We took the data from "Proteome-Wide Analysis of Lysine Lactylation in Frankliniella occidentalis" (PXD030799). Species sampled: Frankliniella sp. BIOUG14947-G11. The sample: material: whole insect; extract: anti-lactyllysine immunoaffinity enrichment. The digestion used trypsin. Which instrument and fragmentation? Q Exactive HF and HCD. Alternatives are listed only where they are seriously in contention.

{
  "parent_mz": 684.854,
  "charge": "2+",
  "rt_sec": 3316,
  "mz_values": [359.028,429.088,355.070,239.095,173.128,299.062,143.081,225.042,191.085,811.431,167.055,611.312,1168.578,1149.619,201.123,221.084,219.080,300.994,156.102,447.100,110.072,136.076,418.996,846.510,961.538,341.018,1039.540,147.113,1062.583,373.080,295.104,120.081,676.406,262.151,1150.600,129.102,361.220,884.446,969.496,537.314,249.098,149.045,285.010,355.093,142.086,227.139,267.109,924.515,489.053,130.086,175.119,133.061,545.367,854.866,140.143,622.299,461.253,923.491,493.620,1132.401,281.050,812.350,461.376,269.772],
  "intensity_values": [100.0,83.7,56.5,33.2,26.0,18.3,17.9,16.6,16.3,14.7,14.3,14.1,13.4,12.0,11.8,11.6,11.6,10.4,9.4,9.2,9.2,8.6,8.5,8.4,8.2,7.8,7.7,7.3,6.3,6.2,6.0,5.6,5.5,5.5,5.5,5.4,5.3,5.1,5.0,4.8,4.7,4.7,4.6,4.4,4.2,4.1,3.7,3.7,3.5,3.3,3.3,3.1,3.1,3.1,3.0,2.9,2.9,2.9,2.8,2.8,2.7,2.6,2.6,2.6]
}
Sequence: SIEDLK[Lactyl]SYVSR (0.75); or another sequence or form (0.25)
Peak labels: 173.128 (a(2)), 811.431 (y(6)), 611.312 (y(5)), 1168.578 (y(9)), 201.123 (b(2)), 136.076 (imm(Y)), 1039.540 (y(8)), 262.151 (y(2)), 361.220 (y(3)), 924.515 (y(7)), 175.119 (y(1))